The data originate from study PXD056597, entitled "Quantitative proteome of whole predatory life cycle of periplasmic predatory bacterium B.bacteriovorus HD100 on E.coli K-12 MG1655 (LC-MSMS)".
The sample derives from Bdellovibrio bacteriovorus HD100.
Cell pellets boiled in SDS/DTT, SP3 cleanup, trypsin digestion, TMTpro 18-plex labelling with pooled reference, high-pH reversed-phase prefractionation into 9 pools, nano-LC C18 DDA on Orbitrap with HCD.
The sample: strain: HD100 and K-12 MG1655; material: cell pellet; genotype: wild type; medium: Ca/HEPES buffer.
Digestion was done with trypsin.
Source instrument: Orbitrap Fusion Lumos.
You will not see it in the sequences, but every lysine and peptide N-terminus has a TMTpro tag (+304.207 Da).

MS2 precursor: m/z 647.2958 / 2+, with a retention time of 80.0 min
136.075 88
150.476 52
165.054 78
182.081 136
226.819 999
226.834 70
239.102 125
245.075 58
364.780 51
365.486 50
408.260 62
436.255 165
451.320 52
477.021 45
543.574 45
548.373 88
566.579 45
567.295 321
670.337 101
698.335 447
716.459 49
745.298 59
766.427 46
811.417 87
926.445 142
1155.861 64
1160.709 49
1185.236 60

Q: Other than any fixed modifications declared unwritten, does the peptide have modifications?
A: Negative.

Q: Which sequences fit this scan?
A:
1. MMMIDEGY (0.99)

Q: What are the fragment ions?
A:
mz,ion
698.335,b3
567.295,b2
436.255,b1
926.445,b5
182.081,y1
239.102,y2
670.337,a3
136.075,imm(Y)
811.417,b4
408.260,a1
245.075,internal-DE

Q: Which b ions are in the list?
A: b1, b2, b3, b4 and b5.

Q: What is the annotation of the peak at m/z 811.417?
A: For m/z 811.417, the assignment is b4: the first 4 residues (MMMI), charge 1+.